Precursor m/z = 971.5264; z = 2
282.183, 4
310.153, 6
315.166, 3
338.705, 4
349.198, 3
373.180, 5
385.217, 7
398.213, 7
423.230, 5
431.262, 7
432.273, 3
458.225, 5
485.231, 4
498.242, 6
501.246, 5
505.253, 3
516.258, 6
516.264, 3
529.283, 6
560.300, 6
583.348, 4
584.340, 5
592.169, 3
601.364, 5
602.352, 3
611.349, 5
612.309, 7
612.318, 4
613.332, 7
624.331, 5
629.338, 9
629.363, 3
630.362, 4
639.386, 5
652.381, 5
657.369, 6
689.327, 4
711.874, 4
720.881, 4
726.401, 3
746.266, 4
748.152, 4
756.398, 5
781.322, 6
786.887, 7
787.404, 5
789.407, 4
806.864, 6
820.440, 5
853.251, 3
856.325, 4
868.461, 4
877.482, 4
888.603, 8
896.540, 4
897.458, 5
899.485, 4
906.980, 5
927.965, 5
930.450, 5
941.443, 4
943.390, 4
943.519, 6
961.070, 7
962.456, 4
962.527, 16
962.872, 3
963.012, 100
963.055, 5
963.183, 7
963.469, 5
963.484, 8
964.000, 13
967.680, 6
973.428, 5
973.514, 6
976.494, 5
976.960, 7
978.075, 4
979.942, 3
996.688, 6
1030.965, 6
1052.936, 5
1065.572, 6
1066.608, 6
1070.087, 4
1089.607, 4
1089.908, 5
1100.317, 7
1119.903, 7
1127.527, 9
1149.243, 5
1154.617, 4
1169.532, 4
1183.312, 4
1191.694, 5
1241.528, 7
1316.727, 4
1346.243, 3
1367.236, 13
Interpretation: QKQMIPLQVSTQEKNGL (0.99)
Modifications: none; Error: +1.5 ppm; Matched intensity: 33%; Cleavages seen: 10 of 16; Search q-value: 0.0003; Organism: Mus musculus; Order taken from the database: Q1-Q3, L7-V9, T11-Q12, G16-L17
Peak identities: 315.166 internal QVS; 385.217 b3; 431.262 y4; 498.242 b4-18; 516.258 b4; 560.300 y5; 612.318 b5-17; 629.338 b5; 657.369 y12^2; 726.401 b6; 756.398 b13^2; 789.407 y7; 820.440 b14^2; 868.461 b15-18^2; 877.482 b15^2; 897.458 b16-17^2; 962.527 precursor-18^2; 963.012 precursor-17^2; 1066.608 b9

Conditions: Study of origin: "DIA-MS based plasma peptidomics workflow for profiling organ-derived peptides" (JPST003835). Sample organism: Mus musculus. Recorded for this sample: material: kidney; extract: endogenous peptide extract. Was there a digestion step? No, the peptides were measured without protease treatment. Note that the instrument was timsTOF HT.